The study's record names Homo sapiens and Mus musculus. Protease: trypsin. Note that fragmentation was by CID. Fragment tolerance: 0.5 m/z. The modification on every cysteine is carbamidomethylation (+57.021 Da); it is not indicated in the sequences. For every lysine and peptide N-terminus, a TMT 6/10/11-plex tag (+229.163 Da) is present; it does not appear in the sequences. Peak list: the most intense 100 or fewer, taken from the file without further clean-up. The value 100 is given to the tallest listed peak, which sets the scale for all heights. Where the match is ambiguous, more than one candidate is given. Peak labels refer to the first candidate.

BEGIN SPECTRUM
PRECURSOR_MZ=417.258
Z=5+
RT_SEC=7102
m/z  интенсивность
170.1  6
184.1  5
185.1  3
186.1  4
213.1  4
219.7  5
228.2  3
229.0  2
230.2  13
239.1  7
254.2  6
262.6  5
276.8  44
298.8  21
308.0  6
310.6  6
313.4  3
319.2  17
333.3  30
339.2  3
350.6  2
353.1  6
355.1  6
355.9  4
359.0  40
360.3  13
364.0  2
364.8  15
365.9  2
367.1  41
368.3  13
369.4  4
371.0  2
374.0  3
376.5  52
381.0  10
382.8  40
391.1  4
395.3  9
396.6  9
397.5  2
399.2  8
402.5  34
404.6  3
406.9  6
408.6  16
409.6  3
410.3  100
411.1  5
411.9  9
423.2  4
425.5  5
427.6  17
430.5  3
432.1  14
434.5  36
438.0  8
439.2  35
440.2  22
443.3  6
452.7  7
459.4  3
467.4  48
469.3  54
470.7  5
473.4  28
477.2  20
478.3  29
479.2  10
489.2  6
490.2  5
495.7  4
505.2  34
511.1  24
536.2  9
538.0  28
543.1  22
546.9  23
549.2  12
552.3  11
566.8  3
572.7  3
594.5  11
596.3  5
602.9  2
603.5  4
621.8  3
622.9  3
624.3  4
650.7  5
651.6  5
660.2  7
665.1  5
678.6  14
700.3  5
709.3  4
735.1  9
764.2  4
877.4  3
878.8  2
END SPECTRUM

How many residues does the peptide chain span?
The peptide is 14 residues long.

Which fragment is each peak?
477.2 -> y2+ +TK | 478.3 -> y6++ | 546.9 -> y7++ +H | 402.5 -> y8+++ +L | 473.4 -> y10+++ +VL | 511.1 -> y11+++ +I | 549.2 -> y12+++ +N | 367.1 -> b1+ +H | 438.0 -> b2+ +A | 552.3 -> b3+ +N | 276.8 -> b3++ | 333.3 -> b4++ +I | 764.2 -> b5+ +V | 382.8 -> b5++ | 877.4 -> b6+ +L | 439.2 -> b6++ | 678.6 -> b10++ | 735.1 -> b11++ +I | 536.2 -> b12+++ +H | 339.2 -> a1+ | 410.3 -> a2+ | 376.5 -> b8+++ or y1+

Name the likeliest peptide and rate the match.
{"HANIVLLHDIIHTK": "99%"}

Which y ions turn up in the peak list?
y2, y6, y7, y8, y10, y11 and y12.

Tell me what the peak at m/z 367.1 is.
m/z 367.1: b1+, the first residue (H), charge 1+.

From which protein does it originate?
Cyclin-dependent kinase 14 (CDK14, O94921, Homo sapiens), residues 190 to 203 (other genes whose proteins hold it: 2).